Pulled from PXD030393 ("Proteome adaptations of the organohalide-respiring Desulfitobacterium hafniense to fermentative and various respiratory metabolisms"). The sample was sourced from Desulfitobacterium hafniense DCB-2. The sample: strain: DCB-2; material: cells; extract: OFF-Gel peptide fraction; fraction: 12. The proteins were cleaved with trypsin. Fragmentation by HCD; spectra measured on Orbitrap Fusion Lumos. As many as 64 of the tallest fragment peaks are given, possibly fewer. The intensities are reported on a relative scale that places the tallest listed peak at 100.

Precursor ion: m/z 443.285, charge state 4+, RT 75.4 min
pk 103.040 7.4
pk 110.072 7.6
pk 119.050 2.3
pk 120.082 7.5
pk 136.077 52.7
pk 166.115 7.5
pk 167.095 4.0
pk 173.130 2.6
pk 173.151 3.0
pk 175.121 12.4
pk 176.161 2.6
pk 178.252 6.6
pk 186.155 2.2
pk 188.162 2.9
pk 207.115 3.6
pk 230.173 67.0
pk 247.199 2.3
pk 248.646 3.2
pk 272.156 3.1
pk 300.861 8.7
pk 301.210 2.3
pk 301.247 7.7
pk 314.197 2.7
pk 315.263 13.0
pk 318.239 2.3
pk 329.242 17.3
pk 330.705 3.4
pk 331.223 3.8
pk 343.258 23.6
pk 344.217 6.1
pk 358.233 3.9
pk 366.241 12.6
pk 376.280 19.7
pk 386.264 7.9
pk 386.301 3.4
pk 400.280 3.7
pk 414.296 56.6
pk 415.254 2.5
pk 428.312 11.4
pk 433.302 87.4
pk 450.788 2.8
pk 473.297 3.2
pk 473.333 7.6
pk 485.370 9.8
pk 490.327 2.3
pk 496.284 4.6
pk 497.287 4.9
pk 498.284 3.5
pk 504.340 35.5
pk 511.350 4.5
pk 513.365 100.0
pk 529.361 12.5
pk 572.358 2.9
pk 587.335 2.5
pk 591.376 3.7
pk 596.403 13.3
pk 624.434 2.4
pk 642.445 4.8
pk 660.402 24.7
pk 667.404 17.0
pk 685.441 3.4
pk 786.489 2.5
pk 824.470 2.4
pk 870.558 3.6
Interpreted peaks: [(175.12, "y1"), (331.22, "y2"), (166.12, "y2²⁺"), (272.16, "y4²⁺"), (450.79, "y5²⁺"), (300.86, "y5³⁺"), (329.24, "b1"), (428.31, "b2"), (529.36, "b3"), (642.45, "b4"), (870.56, "b6"), (314.20, "y2-NH3"), (511.35, "b3-H2O"), (624.43, "b4-H2O"), (301.25, "a1"), (230.17, "whole tag")]
Call: (tmt)-VVTLLDK(tmt)PDRR
How sure: strong
Theoretical neutral mass: 1769.0929 Da | Matched intensity: 22% | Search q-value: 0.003 | Protein match: Hypoxanthine phosphoribosyltransferase (Dhaf_1437, B8FNW6) | Position in protein: 124-134 | Organism: Desulfitobacterium hafniense | Precursor neutral mass: 1769.111 Da